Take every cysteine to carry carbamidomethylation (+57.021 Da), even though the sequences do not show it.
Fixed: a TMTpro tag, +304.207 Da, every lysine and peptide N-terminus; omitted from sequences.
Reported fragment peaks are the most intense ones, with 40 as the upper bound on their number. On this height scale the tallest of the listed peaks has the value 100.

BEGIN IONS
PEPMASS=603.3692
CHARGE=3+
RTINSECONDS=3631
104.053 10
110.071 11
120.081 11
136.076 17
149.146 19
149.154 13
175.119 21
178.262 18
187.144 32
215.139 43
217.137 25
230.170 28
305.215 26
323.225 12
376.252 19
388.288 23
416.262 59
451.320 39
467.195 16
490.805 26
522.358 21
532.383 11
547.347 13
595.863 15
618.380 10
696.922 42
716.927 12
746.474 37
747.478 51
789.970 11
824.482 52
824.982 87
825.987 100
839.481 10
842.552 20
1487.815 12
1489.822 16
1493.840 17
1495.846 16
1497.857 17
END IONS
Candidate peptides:
- ALEGLKGDLAGR 60%
Observed mass: 1807.086 Da
Identified fragments: 175.119 [y1], 305.215 [intact tag], 376.252 [b1], 416.262 [y4], 595.863 [y9++], 618.380 [b3], 696.922 [b8++], 716.927 [y11++]

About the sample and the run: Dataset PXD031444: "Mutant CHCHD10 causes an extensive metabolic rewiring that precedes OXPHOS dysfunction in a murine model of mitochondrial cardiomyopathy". Biological source: Mus musculus. Recorded for this sample: material: heart. The digestion used trypsin. Which instrument and fragmentation? Orbitrap Fusion Lumos and HCD.